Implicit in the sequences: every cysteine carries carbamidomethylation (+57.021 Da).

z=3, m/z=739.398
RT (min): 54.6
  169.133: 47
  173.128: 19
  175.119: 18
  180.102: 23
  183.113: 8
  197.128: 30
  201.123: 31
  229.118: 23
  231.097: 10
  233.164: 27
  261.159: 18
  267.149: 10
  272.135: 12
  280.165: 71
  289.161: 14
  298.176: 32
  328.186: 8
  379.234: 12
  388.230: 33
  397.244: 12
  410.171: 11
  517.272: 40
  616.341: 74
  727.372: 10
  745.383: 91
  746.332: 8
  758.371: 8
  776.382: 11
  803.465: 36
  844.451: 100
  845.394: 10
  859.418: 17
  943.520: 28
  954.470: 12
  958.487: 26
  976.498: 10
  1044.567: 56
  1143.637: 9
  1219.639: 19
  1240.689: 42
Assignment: IFTEEGVSIPVTVVEVEVNR (99%)
Modifications: none
Bonds covered: 13 of 19
Organism: Aliivibrio salmonicida
Annotation:
175.119	y1
289.161	y2
388.230	y3
517.272	y4
616.341	y5
745.383	y6
844.451	y7
943.520	y8
1044.567	y9
1143.637	y10
1240.689	y11
261.159	b2
776.382	b7
976.498	b9
272.135	y2-NH3
727.372	y6-H2O
758.371	b7-H2O
958.487	b9-H2O
233.164	a2
169.133	int. PV-CO
173.128	int. SI-CO
183.113	int. SI-H2O
197.128	int. PV
201.123	int. SI
229.118	int. VE
231.097	int. TE
280.165	int. SIP-H2O
298.176	int. SIP
328.186	int. VVE
397.244	int. VSIP

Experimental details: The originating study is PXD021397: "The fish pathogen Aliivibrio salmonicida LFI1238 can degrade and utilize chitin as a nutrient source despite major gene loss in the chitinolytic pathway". The sample is from Aliivibrio salmonicida LFI1238. Conditions of this sample: strain: LFI1238; medium: minimal medium with 1% beta-chitin as sole carbon source; time: mid-exponential phase. Protease: trypsin. Tandem mass spectra were obtained on Q Exactive by means of HCD fragmentation.